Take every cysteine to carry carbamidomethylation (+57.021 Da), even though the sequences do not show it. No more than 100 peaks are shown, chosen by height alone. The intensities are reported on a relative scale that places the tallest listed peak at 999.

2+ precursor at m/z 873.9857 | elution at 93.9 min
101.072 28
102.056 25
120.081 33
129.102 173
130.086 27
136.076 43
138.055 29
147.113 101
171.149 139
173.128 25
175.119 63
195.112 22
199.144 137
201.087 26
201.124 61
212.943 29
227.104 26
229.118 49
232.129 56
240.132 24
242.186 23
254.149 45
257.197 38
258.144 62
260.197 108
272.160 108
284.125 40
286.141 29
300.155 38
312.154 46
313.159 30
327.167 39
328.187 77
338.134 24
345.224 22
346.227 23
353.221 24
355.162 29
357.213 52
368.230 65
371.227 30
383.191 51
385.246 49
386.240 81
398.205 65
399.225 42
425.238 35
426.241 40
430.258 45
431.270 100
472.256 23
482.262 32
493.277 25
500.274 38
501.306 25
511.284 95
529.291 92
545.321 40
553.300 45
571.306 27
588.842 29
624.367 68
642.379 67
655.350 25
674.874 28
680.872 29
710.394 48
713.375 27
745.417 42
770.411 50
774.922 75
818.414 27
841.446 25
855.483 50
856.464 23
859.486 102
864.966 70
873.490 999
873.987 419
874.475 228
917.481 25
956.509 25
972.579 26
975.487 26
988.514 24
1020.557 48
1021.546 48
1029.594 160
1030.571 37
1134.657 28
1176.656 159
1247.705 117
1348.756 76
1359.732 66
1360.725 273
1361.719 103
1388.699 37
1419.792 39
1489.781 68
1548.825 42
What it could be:
1. VVEATAFGLGKEDAVLK: firm, 99%
Modifications: none; Molecular formula: C79H131N19O25; Theoretical neutral mass: 1745.9564 Da; Mass error: +0.3 ppm; Bond coverage: 12 of 16; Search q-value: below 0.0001; Taxon: Mus musculus
Peak identities:
147.113,y1 +K
260.197,y2 +L
545.321,y5 +DAV
859.486,y8 +GKE
972.579,y9 +L
1029.594,y10 +G
1176.656,y11 +F
588.842,y11 2+
1247.705,y12 +A
1348.756,y13 +T
674.874,y13 2+
1419.792,y14 +A
710.394,y14 2+
1548.825,y15 +E
774.922,y15 2+
199.144,b2 +VV
328.187,b3 +E
399.225,b4 +A
500.274,b5 +T
571.306,b6 +A
1388.699,b14
129.102,y1-H2O
130.086,y1-NH3
242.186,y2-H2O
482.262,b5-H2O
553.300,b6-H2O
171.149,a2
371.227,a4
864.966,prec-H2O 2+
873.987,prec 2+
286.141,internal-DAV
300.155,internal-VEA
102.056,E immonium
120.081,F immonium

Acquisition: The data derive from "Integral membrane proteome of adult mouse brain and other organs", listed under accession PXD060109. Sample from Mus musculus. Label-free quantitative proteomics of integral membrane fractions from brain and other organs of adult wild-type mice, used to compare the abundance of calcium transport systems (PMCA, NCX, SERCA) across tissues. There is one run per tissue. Sample conditions: genotype: wild type; material: spleen; extract: integral membrane fraction (carbonate-extracted); time: adult. The protease used was trypsin.